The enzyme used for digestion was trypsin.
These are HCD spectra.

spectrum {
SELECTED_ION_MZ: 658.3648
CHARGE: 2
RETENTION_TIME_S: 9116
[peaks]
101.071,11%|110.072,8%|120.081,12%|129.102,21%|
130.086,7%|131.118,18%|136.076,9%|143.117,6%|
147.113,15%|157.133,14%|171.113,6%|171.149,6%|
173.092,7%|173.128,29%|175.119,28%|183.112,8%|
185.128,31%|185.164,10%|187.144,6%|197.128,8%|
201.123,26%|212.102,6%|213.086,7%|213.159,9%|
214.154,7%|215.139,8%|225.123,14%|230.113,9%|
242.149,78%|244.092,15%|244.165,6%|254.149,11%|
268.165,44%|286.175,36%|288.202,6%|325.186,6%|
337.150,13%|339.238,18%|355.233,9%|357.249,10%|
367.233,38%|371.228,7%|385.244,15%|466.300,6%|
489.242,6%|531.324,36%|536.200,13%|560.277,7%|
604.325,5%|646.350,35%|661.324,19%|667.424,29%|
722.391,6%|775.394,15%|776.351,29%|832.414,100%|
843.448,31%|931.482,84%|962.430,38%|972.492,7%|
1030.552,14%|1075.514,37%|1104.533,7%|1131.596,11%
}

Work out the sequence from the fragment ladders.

The neutral mass calculated from the precursor m/z 658.3648 and charge 2+ is 1314.715 Da.

In the y series, reading runs from the C-terminus and begins at water plus a proton (19.018):
y1 175.119: +156.101 = R
y2 288.202: +113.083 = L/I
y ion 531.324: +243.122 = a gap that could be D + K, or R + S
y ion 646.350: +115.026 = tentatively D
y ion 775.394: +129.044 = E
y ion 832.414: +57.020 = G
y ion 931.482: +99.068 = V
y ion 1030.552: +99.070 = V
y ion 1131.596: +101.044 = T
What remains between the final y ion and the whole peptide (MH+)? 184.13 = a gap that could be A + L/I

b ladder from the N-terminus, baseline proton = 1.007:
b2 185.128: +184.121 = a gap that could be A + L/I
b3 286.175: +101.047 = T
b4 385.244: +99.069 = V

Together the steps give (184.121 Da)TVVGE(115.026 Da)(243.122 Da)LR, with each open stretch written as its mass. Leu and Ile weigh the same, so both are written L.

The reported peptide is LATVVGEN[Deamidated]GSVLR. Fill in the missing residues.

184.121 = LA (calculated 184.121)
115.026 = N[Deamidated] (calculated 115.027)
243.122 = GSV (calculated 243.122)
Peptide mass: 1314.714 Da (calculated).

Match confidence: almost certain
What each peak is: 175.119 y1+ | 288.202 y2+ | 531.324 y5+ | 646.350 y6+ | 775.394 y7+ | 832.414 y8+ | 931.482 y9+ | 1030.552 y10+ | 1131.596 y11+ | 185.128 b2+ | 286.175 b3+ | 385.244 b4+ | 268.165 b3-H2O+ | 367.233 b4-H2O+ | 466.300 b5-H2O+ | 157.133 a2+ | 357.249 a4+ | 173.092 internal-AT | 173.128 internal-TV-CO | 183.112 internal-TV-H2O | 185.164 internal-VL-CO | 201.123 internal-TV | 213.159 internal-VL | 371.228 internal-ATVV
Apparently also in the isolation window: IQIWDTAGQER/2 at m/z 658.83, with 242.149 b2+ | 355.233 b3+ | 489.242 y4+ | 560.277 y5+ | 661.324 y6+ | 776.351 y7+ | 962.430 y8+ | 1075.514 y9+